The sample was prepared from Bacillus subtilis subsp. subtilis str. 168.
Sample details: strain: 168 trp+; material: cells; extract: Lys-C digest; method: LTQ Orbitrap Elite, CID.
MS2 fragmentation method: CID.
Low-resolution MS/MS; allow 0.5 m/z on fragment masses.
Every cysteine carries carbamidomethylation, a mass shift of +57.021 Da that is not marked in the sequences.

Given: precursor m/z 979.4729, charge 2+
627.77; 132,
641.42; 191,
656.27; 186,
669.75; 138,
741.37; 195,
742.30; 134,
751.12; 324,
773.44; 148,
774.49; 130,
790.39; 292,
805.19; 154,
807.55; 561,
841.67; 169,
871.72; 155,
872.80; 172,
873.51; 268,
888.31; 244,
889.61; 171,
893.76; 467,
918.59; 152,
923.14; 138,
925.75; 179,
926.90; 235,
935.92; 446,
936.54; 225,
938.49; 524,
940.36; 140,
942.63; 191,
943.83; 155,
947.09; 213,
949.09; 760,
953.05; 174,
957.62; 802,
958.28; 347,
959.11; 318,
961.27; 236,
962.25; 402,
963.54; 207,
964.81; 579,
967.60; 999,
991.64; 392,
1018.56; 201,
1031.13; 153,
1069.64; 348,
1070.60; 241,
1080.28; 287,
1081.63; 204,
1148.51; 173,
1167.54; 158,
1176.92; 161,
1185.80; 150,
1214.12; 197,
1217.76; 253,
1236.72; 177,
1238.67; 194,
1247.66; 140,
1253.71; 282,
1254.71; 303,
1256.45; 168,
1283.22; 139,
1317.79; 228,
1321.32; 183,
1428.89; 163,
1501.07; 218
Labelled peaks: y5 641.42, b6 741.37, y12²⁺ 751.12, y13²⁺ 807.55, y8 967.60, b8 991.64, y10 1217.76, b11 1317.79
Best hit: DNDLPWHLPNDLAYFK (90%)
Mods: none
Formula: C92H128N22O26
Precursor mass error: -2.9 ppm
Share of listed intensity explained: 19%
Backbone bonds with an ion: 5 of 15
Organism: Bacillus subtilis
Residues whose order the peaks leave open: D1-D3, P5-W6, H7-L8, P9-D11, L12-K16